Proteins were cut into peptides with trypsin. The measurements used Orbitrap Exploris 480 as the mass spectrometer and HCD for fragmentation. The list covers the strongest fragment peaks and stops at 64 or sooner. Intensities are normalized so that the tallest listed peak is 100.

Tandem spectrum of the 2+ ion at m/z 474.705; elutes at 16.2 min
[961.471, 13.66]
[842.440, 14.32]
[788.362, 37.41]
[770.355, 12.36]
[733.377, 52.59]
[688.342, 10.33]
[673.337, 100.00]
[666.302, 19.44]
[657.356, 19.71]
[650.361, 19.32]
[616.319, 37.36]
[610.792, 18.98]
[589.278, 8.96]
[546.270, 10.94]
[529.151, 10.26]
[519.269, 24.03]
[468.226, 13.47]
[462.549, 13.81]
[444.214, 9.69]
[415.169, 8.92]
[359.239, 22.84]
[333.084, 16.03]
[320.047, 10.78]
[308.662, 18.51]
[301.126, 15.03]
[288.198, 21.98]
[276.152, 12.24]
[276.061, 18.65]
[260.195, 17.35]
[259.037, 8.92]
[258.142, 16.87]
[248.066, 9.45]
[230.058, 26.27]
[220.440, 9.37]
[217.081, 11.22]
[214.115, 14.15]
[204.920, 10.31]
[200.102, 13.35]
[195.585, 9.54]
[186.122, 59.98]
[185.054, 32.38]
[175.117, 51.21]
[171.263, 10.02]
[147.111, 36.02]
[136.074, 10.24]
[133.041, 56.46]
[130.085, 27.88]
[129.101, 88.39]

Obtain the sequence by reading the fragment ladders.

With a charge of 2+, the precursor at m/z 474.705 amounts to 947.395 Da as a neutral molecule.

In the y series, reading runs from the C-terminus and begins at water plus a proton (19.018):
y1 175.117: +156.099 = R
y2 288.198: +113.081 = L/I
y3 359.239: +71.041 = A
y4 519.269: +160.030 = C(+57.02)
y5 616.319: +97.050 = P
y6 673.337: +57.018 = G
y7 788.362: +115.025 = D
The whole peptide (MH+) lies 160.04 above the last y ion, matching C(+57.02)

b series, N-terminal residue first, counted from a proton (1.007):
b2 276.061: +275.054 = a gap that may be C(+57.02) + D (this step gives no order)
b3 333.084: +57.023 = G

Calculated mass 947.395 Da; matched peptide C(+57.02)DGPC(+57.02)ALR. Note that the steps do not separate L from I.

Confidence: almost certain, 99%
Peak annotations:
m/z 175.12: y1 +R
m/z 288.20: y2 +L
m/z 359.24: y3 +A
m/z 519.27: y4 +C(+57.02)
m/z 616.32: y5 +P
m/z 308.66: y5^2
m/z 673.34: y6 +G
m/z 788.36: y7 +D
m/z 276.06: b2 +C(+57.02)D
m/z 333.08: b3 +G
m/z 770.36: y7-18
m/z 133.04: a1
m/z 248.07: a2